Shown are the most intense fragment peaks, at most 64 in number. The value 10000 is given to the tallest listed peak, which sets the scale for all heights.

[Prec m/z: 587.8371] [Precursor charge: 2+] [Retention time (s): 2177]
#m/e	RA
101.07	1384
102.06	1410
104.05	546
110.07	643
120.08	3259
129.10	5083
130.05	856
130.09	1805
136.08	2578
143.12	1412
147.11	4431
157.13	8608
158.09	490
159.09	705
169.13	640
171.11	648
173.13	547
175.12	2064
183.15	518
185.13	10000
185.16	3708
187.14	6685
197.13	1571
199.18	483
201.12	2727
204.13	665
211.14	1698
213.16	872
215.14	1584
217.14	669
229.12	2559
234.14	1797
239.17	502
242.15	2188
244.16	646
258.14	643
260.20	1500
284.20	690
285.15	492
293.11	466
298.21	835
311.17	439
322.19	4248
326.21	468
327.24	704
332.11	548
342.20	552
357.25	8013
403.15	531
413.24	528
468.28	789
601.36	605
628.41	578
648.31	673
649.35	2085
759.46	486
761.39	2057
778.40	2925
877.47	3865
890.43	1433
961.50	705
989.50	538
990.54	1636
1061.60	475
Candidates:
1. LAIVEYEPLK (confident)
Formula: C56H91N11O16
Mass error: -4.1 ppm
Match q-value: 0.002
Measured neutral mass: 1173.660 Da
Annotation: 102.06 = Imm-E, 129.10 = y1-H2O, 130.09 = y1-NH3, 136.08 = Imm-Y, 147.11 = y1, 157.13 = a2, 183.15 = int PL-CO, 185.13 = b2, 185.16 = int IV-CO, 201.12 = int VE-CO, 211.14 = int PL, 213.16 = int IV, 229.12 = int VE, 260.20 = y2, 284.20 = int AIV, 293.11 = int EY, 298.21 = b3, 342.20 = int IVE, 357.25 = y3, 413.24 = int AIVE, 468.28 = y4-H2O, 649.35 = y5, 778.40 = y6, 877.47 = y7

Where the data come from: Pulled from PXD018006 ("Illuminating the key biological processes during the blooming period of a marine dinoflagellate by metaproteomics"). Sample source (organism): Prorocentrum donghaiense. Experimental condition: material: cells (field phytoplankton); setting: coastal sea, dinoflagellate bloom area; extract: tryptic peptides, high-pH reversed-phase fraction. Enzymatic digestion was performed using trypsin. The mass spectrometer used was Q Exactive HF, with HCD as the fragmentation method.